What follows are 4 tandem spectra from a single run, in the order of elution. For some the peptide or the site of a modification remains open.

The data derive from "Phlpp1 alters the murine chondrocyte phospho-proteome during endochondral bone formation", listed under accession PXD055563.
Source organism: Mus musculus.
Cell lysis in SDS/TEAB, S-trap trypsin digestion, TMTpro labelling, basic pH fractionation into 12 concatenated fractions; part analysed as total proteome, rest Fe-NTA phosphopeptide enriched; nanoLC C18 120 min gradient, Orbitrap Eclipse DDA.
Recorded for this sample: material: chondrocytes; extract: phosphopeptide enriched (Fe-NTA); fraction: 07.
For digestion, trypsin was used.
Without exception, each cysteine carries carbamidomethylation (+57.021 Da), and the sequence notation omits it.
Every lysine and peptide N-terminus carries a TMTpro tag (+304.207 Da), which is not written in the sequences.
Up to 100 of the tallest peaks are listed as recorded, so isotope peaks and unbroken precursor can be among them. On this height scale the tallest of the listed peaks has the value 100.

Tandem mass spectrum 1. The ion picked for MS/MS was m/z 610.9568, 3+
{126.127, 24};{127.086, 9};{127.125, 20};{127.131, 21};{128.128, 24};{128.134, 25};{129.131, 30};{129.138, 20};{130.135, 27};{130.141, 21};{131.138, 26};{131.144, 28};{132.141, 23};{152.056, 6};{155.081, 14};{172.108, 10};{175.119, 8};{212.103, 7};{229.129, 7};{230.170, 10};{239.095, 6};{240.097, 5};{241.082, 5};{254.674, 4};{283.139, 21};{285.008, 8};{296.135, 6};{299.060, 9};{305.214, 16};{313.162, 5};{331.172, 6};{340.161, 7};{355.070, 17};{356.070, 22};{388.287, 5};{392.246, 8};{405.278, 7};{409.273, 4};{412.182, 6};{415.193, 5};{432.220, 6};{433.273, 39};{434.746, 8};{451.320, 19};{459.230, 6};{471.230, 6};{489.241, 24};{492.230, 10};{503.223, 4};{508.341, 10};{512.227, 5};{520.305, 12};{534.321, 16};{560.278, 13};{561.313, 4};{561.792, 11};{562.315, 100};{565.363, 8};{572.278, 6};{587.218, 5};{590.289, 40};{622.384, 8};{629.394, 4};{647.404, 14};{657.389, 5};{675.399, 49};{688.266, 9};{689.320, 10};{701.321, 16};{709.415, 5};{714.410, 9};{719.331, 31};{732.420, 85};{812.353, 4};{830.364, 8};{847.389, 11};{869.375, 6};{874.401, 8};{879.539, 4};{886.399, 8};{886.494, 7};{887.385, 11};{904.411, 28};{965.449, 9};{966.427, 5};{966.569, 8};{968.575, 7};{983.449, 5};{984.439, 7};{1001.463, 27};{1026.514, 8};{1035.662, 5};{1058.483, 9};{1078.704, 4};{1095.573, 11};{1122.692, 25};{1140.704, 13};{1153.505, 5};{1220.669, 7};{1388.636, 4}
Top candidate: QELGPGQETGTSS[Phospho]R [toss-up, 60%]; QELGPGQETGTS[Phospho]SR [long shot, 35%]
Ions assigned (top candidate):
ion	m/z
reporter	126.127
internal GP-CO	127.086
reporter	127.125
reporter	127.131
reporter	128.128
reporter	128.134
reporter	129.131
reporter	129.138
reporter	130.135
reporter	130.141
reporter	131.138
reporter	131.144
reporter	132.141
internal GP	155.081
y1	175.119
internal GPG	212.103
internal PGQ	283.139
whole tag	305.214
y3-H3PO4	331.172
internal GPGQ	340.161
a1	405.278
internal PGQE	412.182
y4-H3PO4	432.220
b1	433.273
y5-H3PO4	489.241
a2	534.321
b2	562.315
y5	587.218
y6-H3PO4	590.289
a3	647.404
b3-H2O	657.389
b3	675.399
y6	688.266
b4-H2O	714.410
y7-H3PO4	719.331
b4	732.420
y8-H3PO4	847.389
b6	886.494
y9-H3PO4	904.411
y10-H3PO4	1001.463
y11-H3PO4	1058.483

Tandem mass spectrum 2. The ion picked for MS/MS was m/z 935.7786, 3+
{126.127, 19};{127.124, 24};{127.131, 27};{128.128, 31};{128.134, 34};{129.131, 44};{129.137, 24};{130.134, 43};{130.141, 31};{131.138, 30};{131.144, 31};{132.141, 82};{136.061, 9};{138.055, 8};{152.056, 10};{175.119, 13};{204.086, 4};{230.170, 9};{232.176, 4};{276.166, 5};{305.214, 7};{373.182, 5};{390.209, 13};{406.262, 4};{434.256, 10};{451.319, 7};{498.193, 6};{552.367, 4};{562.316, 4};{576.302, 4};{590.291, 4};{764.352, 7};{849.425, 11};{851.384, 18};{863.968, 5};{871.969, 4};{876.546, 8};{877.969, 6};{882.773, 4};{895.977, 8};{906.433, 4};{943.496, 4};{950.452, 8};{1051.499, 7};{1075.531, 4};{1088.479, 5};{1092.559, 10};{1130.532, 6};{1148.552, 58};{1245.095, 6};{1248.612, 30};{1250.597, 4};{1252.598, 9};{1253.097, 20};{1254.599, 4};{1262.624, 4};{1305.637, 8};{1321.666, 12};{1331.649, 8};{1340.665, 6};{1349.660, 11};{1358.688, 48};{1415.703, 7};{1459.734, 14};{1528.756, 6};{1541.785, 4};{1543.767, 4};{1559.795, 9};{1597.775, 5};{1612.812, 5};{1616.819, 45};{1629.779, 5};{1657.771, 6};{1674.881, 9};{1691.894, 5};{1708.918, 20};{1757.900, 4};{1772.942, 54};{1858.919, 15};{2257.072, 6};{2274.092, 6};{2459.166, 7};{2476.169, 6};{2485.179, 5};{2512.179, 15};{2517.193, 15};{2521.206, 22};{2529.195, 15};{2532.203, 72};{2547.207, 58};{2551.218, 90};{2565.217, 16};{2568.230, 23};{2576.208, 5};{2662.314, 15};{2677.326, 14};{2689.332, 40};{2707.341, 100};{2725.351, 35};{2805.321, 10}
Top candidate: EQGTESRSS[Phospho]TPLPTVSSSAENTR [toss-up, 55%]; EQGTESRS[Phospho]STPLPTVSSSAENTR [long shot, 20%]; EQGTESRSST[Phospho]PLPTVSSSAENTR [long shot, 20%]
Ions assigned (top candidate):
ion	m/z
reporter	126.127
reporter	127.124
reporter	127.131
reporter	128.128
reporter	128.134
reporter	129.131
reporter	129.137
reporter	130.134
reporter	130.141
reporter	131.138
reporter	131.144
reporter	132.141
y1	175.119
y2	276.166
whole tag	305.214
y3-NH3	373.182
y3	390.209
a1	406.262
b1	434.256
b2	562.316
y5	590.291
y7	764.352
b5	849.425
y8	851.384
y9	950.452
y10	1051.499
b7-NH3	1075.531
b7	1092.559
y11-H2O	1130.532
y11	1148.552
b9-H3PO4	1248.612
b10-H3PO4	1349.660
y13	1358.688
y14	1459.734
y15-H3PO4	1528.756
b12-H3PO4	1559.795
a12	1629.779
b12	1657.771
b14-H3PO4	1757.900
y18-H3PO4	1858.919
y22-H3PO4	2274.092
parent	2805.321

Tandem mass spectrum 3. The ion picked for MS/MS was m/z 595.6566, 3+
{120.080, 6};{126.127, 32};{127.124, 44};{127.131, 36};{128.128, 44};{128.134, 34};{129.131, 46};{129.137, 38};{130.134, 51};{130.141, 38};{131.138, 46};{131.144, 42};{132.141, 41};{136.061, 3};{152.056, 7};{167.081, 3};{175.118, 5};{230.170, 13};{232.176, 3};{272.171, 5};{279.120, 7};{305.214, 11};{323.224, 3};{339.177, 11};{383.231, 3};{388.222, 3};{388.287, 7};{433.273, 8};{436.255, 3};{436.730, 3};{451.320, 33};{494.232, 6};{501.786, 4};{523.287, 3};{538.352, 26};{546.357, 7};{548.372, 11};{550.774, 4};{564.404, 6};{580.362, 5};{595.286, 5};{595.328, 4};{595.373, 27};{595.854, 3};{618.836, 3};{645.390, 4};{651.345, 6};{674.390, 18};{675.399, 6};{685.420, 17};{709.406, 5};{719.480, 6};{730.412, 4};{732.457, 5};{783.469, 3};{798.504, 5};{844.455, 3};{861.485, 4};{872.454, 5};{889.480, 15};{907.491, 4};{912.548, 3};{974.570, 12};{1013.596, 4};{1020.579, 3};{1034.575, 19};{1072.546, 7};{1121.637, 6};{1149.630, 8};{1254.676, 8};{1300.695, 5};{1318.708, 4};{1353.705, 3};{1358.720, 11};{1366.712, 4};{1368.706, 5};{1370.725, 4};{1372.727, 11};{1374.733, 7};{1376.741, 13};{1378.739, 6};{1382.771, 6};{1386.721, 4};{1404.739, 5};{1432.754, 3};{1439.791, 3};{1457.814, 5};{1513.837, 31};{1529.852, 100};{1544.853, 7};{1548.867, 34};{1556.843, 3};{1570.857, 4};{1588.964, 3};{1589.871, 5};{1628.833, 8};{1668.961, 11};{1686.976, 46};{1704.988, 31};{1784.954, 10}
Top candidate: SRGS[Phospho]TNLFSK [toss-up, 50%]; S[Phospho]RGSTNLFSK [long shot, 30%]; SRGST[Phospho]NLFSK [long shot, 20%]
Ions assigned (top candidate):
ion	m/z
imm. F	120.080
reporter	126.127
reporter	127.124
reporter	127.131
reporter	128.128
reporter	128.134
reporter	129.131
reporter	129.137
reporter	130.134
reporter	130.141
reporter	131.138
reporter	131.144
reporter	132.141
whole tag	305.214
b5-H3PO4++	388.222
y1	451.320
b6++	494.232
b7-H3PO4++	501.786
y2	538.352
b7++	550.774
b9-H3PO4++	618.836
b4-H3PO4	674.390
b4-H3PO4 iso1	675.399
y3	685.420
y4	798.504
b6-H3PO4	889.480
y5	912.548
y6	1013.596
b8-H3PO4	1149.630
parent	1784.954

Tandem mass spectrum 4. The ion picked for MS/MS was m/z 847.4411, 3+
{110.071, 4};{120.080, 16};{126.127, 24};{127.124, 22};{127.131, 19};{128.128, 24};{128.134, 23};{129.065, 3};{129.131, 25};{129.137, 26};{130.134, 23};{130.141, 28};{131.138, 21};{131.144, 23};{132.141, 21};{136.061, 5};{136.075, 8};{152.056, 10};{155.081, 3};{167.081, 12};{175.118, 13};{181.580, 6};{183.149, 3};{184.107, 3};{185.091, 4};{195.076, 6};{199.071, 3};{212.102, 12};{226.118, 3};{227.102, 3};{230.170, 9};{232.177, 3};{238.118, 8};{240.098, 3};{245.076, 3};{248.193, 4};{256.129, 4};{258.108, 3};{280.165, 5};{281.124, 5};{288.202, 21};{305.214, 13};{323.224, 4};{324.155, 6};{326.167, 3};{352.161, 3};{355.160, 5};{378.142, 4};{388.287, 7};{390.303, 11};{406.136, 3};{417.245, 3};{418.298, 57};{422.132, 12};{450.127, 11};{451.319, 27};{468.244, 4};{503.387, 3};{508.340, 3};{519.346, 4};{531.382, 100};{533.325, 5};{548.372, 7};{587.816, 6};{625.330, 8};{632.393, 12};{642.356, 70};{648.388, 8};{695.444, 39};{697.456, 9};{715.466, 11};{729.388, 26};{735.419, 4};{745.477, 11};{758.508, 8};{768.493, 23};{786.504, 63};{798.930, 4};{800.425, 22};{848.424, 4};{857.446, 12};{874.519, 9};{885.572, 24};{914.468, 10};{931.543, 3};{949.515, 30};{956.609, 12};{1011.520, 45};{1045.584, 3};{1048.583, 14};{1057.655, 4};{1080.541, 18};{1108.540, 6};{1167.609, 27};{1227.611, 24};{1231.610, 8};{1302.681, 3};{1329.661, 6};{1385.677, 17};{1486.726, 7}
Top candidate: LIPSAVATGTFS[Phospho]PNASPGAEIR [near certain, 99%]
Calculated mass: 2539.3008 Da; Bond coverage: 15 of 21
Ions assigned:
ion	m/z
imm. F	120.080
reporter	126.127
reporter	127.124
reporter	127.131
reporter	128.128
reporter	128.134
internal GA	129.065
reporter	129.131
reporter	129.137
reporter	130.134
reporter	130.141
reporter	131.138
reporter	131.144
reporter	132.141
internal PG	155.081
internal PS-H2O	167.081
y1	175.118
internal PN-CO	184.107
internal PS	185.091
internal PN	212.102
internal PGA	226.118
internal PSA-H2O	238.118
internal GAE-H2O	240.098
internal PSA	256.129
internal GAE	258.108
y2	288.202
whole tag	305.214
internal PGAE	355.160
a1	390.303
y3	417.245
b1	418.298
internal PGAEI	468.244
a2	503.387
b2	531.382
y6-NH3	625.330
y6	642.356
b4-H2O	697.456
b4	715.466
y7	729.388
a5	758.508
b5-H2O	768.493
b5	786.504
y8	800.425
b6	885.572
y9	914.468
b7	956.609
y10	1011.520
b8	1057.655
y11-H3PO4	1080.541
y12-H3PO4	1227.611
y14-H3PO4	1385.677
y15-H3PO4	1486.726